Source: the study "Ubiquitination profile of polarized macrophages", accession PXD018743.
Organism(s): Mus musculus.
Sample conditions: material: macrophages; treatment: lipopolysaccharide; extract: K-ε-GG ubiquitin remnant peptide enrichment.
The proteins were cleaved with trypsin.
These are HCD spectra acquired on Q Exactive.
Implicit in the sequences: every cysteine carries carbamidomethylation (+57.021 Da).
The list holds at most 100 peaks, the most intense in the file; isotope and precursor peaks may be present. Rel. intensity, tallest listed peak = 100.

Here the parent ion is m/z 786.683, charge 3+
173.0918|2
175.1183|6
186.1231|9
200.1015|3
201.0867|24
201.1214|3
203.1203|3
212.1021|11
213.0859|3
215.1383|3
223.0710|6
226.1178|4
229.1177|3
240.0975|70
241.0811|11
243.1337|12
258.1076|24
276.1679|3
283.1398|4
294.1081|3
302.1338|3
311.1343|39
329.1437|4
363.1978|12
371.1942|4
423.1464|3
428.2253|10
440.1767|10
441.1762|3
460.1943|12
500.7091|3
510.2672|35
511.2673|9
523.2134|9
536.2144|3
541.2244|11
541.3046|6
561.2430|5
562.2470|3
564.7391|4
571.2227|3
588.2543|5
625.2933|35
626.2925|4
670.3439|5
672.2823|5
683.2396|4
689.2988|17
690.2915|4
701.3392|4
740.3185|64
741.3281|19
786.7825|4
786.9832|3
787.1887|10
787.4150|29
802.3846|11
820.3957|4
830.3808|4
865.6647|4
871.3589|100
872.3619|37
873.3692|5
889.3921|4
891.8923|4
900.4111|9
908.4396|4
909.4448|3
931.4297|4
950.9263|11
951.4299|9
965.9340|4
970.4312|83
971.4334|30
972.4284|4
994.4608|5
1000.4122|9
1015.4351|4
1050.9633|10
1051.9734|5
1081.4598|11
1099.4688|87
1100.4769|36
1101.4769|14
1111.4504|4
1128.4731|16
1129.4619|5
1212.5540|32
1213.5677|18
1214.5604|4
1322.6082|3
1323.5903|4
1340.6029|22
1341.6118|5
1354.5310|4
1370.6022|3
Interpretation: EQAETCGK[GG]QIEVMDDFSTR (prob. 99%)
Calculated mass: 2357.0264 Da; Explained intensity: 84%; Cleavages seen: 16 of 18; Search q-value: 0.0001; Protein match: Tripartite motif-containing protein 14 (Trim14, Q8BVW3); Protein's organism: Mus musculus; Observed mass: 2357.027 Da; Residues the ladder does not order: E1-Q2, G7-K8
Peak annotations: y7 (871.3589), y9 (1099.4688), y8 (970.4312), b2-H2O (240.0975), y6 (740.3185), b3-H2O (311.1343), y7 13C (872.3619), y9 13C (1100.4769), y4 (510.2672), y5 (625.2933), y10 (1212.5540), y8 13C (971.4334), internal AE (201.0867), b2 (258.1076), y11 (1340.6029), y6 13C (741.3281), y10 13C (1213.5677), b9-H2O (1128.4731), y9 13C2 (1101.4769), internal CGK[GG] (460.1943), y3 (363.1978), internal IE (243.1337), b5-H2O (541.2244), y15++ (950.9263), b2-NH3 (241.0811), y9-H2O (1081.4598), b4-H2O (440.1767), y17++ (1050.9633), internal GK[GG]Q (428.2253), y14++ (900.4111), y4 13C (511.2673), y15++ 13C (951.4299), b8-H2O (1000.4122), internal GK[GG]QI (541.3046), y1 (175.1183), y7 13C2 (873.3692), internal TCGK[GG] (561.2430), internal CGK[GG]Q (588.2543), y11 13C (1341.6118), b9-NH3 (1129.4619), y11-NH3 (1323.5903), y14-NH3++ (891.8923), y10 13C2 (1214.5604), y8 13C2 (972.4284), b9-H2O++ (564.7391), b3 (329.1437), internal QIE (371.1942), y13++ (820.3957), y5 13C (626.2925), y16++ (1015.4351), b11-H2O (1370.6022), internal IE-CO (215.1383), y11-H2O (1322.6082), b4-H2O 13C (441.1762), internal TCGK[GG] 13C (562.2470), internal AET (302.1338), internal EV (229.1177), y2 (276.1679), internal QA (200.1015), internal EV-CO (201.1214), b8-H2O++ (500.7091), internal AE-CO (173.0918)